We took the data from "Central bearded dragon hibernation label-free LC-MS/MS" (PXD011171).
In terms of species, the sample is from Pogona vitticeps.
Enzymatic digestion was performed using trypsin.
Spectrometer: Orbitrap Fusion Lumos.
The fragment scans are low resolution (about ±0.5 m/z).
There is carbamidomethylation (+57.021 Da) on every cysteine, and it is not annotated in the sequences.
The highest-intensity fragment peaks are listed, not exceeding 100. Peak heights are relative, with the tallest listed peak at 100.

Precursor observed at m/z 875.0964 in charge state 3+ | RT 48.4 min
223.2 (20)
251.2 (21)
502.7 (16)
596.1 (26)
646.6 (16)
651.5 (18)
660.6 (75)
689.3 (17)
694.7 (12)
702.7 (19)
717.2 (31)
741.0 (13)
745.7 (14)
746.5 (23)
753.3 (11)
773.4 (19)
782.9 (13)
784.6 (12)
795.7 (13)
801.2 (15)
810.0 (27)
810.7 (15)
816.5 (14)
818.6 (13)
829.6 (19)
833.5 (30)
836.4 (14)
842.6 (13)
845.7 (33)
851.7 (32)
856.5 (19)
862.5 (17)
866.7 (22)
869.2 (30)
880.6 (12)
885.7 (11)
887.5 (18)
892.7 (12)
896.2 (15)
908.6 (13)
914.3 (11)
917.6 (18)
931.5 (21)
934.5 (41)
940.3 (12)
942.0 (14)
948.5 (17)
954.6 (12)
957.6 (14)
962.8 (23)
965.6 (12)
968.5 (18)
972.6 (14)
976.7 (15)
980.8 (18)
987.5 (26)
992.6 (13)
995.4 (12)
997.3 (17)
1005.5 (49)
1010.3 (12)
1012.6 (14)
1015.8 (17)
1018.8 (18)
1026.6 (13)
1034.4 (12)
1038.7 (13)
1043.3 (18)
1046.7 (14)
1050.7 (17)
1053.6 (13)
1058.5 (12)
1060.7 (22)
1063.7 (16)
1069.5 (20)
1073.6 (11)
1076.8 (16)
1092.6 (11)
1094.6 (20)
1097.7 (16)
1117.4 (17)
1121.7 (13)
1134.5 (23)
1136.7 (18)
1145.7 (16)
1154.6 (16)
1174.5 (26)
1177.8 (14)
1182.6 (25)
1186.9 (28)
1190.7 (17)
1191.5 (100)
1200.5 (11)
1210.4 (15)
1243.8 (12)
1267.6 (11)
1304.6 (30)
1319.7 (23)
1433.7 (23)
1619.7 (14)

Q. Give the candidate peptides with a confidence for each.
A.
* HITKLGPGAEGEEIGEATSGGQNGKW: 0.99

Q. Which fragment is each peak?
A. 689.3 = y6; 746.5 = y7; 833.5 = y8; 934.5 = y9; 1005.5 = y10; 1134.5 = y11; 1191.5 = y12; 1304.6 = y13; 1433.7 = y14; 1619.7 = y16; 1136.7 = y23++; 1243.8 = y25++; 251.2 = b2; 1190.7 = b12; 1319.7 = b13; 660.6 = b13++; 810.0 = b16++; 845.7 = b17++; 896.2 = b18++; 1060.7 = b22++; 1174.5 = y12-NH3; 651.5 = b13-H2O++; 223.2 = a2; 717.2 = b14++ or y14++; 745.7 = b15++ or b23+++; 869.2 = precursor-H2O+++